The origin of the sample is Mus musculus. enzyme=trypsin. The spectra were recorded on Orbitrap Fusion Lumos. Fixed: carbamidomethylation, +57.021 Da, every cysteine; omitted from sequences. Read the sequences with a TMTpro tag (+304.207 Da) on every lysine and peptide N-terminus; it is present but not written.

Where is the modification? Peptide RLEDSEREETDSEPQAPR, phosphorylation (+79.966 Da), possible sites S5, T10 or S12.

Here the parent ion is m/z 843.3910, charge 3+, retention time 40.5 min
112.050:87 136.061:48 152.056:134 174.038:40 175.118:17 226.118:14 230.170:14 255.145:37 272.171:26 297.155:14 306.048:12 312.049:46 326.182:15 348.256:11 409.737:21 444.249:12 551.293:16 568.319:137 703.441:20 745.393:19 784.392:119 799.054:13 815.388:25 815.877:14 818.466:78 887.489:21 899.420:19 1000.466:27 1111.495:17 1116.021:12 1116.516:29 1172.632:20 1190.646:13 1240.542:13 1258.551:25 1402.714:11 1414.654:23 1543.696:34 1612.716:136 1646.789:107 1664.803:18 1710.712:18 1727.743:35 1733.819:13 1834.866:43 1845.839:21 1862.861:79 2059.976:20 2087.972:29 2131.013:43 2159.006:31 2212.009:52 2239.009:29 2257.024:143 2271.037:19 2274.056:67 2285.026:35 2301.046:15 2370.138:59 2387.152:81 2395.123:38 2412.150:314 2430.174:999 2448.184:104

A fit to y9 at 1000.466, y11 at 1258.551 and y13 at 1543.696 is obtained with S5 and not with T10. Localization to S5 is in line with y7 at 784.392, y9 at 1000.466 and y13 at 1543.696; localization to S12 is not. With the modification at S5, the peptide reads RLEDS(ph)EREETDSEPQAPR.

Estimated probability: 99%
Assignments: y1 = 175.118, y2 = 272.171, y5 = 568.319, y7 = 784.392, y8 = 899.420, y9 = 1000.466, y11 = 1258.551, y12 = 1414.654, y13 = 1543.696, b3 = 703.441, b4 = 818.466, b4++ = 409.737, y2-NH3 = 255.145, y3-NH3 = 326.182, y5-NH3 = 551.293, y10-H2O = 1111.495, y11-H2O = 1240.542, b5-H3PO4 = 887.489, b5-H3PO4++ = 444.249, b7-H3PO4 = 1172.632, b10-NH3 = 1612.716, b11-H3PO4 = 1646.789, b11-NH3 = 1727.743, b12-H3PO4 = 1733.819, b13-H3PO4 = 1862.861, b15-H3PO4 = 2087.972, b16-H3PO4 = 2159.006, internal PQA = 297.155